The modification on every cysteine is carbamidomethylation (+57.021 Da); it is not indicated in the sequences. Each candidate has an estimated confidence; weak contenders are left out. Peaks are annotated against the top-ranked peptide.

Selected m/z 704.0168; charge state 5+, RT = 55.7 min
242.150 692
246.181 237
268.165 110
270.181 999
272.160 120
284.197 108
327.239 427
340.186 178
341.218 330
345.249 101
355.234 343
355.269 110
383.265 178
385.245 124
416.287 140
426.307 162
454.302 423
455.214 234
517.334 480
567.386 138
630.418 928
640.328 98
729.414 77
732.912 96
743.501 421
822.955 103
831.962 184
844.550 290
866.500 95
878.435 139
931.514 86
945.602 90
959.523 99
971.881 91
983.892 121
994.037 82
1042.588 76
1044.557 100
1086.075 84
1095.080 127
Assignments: 246.18 y2, 345.25 y3, 416.29 y4, 517.33 y5, 630.42 y6, 743.50 y7, 844.55 y8, 945.60 y9, 1042.59 y21++, 983.89 y29+++, 242.15 b3, 355.23 b4, 454.30 b5, 567.39 b6, 327.24 y3-H2O, 426.31 a5, 270.18 internal GLV, 272.16 internal TAV, 284.20 internal IGL, 340.19 internal IPE, 355.27 internal KLI, 383.27 internal IGLV, 385.25 internal LTAV, 455.21 internal PELN[+0.9840], 640.33 internal PELN[+0.9840]GK
Interpretation: AIGLVIPELN[+0.9840]GKLIGSAQRVPTPTGSTTILTAVVK - 65%; AIGLVIPELNGKLIGSAQRVPTPTGSTTILTAVVK at M+1 - 10%

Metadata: Species sampled: Roseburia intestinalis L1-82. Recorded for this sample: strain: L1-82; genome: PRJNA30005; medium: YCFA with 0.5% glucose; time: mid-exponential phase. The sample was digested using trypsin. Acquired on Q Exactive with HCD.